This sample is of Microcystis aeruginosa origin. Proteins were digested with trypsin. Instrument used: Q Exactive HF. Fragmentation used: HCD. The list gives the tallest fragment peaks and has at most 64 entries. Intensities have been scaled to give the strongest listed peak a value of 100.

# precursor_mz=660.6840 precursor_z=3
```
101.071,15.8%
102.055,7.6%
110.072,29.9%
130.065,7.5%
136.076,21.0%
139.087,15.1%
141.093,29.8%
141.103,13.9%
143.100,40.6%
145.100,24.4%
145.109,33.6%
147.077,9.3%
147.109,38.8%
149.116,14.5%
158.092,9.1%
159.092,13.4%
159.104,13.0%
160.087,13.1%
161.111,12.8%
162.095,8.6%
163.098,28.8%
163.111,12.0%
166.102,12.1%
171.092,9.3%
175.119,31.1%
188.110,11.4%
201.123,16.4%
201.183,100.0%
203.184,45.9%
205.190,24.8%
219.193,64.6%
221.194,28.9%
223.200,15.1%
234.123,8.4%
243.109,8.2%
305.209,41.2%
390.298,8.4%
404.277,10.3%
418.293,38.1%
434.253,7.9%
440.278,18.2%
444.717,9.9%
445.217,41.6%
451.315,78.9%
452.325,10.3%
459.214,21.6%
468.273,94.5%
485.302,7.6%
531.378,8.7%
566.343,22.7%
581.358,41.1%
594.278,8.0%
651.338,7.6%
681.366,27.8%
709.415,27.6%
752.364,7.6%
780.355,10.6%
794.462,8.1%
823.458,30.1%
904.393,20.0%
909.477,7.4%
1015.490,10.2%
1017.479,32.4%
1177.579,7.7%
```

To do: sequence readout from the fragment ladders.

With a charge of 3+, the precursor at m/z 660.6840 amounts to 1979.030 Da as a neutral molecule.

The y-ion series, read from the C-terminus, with a start of 19.018 (water plus a proton):
y1 451.315: +432.297 = K(+304.21)
y2 566.343: +115.028 = D
y3 681.366: +115.023 = D
y5 909.477: +228.111 = possibly D + L/I, or E + V, or M + P
Step from the final y ion to the whole peptide (MH+): 1070.56 = an open gap

b ladder, starting at 1.007 for a proton, read from the N-terminus:
b1 468.273: +467.266 = Y with the terminal +304.21
b2 581.358: +113.085 = L/I
b3 709.415: +128.057 = Q
b4 823.458: +114.043 = N

The complement of y 909.477 lies 248.11 from b 823.458: possibly F + T

Reading, N- to C-terminus: [+304.2054]-YLQN<gap 248.11><gap 228.111>DDK[+304.2054] (unresolved stretches are given as masses). Read L as L or I.

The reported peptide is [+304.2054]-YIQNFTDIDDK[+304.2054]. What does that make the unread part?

FT weighs 248.116, for the gap of 248.11.
DI weighs 228.111, for the gap of 228.111.
Whole peptide: calculated 1979.046 Da, measured 1979.030.

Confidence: 0.99
Assigned peaks: 101.071 [immonium Q]; 136.076 [immonium Y]; 305.209 [whole tag]; 440.278 [a1]; 451.315 [y1]; 468.273 [b1]; 566.343 [y2]; 581.358 [b2]; 681.366 [y3]; 709.415 [b3]; 823.458 [b4]; 909.477 [y5]